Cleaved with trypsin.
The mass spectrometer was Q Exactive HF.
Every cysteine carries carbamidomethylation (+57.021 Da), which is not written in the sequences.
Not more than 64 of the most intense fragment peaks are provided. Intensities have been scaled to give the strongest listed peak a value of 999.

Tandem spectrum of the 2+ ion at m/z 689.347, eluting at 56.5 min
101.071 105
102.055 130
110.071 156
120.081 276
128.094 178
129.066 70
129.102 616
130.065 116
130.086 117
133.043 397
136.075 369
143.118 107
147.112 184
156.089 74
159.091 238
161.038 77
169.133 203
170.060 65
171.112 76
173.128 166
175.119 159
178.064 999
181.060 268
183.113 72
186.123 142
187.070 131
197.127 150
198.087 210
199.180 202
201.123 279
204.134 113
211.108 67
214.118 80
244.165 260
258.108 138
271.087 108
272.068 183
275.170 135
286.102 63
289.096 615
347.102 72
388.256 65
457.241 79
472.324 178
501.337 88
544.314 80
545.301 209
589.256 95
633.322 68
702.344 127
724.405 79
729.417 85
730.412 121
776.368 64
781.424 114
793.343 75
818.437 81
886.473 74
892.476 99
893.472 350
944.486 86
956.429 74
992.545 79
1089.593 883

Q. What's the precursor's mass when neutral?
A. Multiplying (m/z − 1.00728) by 2 gives a neutral mass of 1376.679 Da.

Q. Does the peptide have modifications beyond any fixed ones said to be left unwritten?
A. No reportable modification.

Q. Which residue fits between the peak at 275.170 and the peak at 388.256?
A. The residue mass of leucine or isoleucine (L/I) is 113.084, which matches the gap of 113.086.

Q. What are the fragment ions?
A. 147.11 y1, 204.13 y2, 275.17 y3, 388.26 y4, 501.34 y5, 730.41 y7, 893.47 y8, 992.55 y9, 1089.59 y10, 545.30 y10²⁺, 289.10 b2, 129.10 y1-H2O, 130.09 y1-NH3, 186.12 y2-H2O, 271.09 b2-H2O, 272.07 b2-NH3, 133.04 a1, 702.34 internal PVYNDL, 101.07 imm(Q), 136.08 imm(Y)

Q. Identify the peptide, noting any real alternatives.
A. CQPVYNDLLAGK (99%)

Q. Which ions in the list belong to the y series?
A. y1, y2, y3, y4, y5, y7, y8, y9 and y10.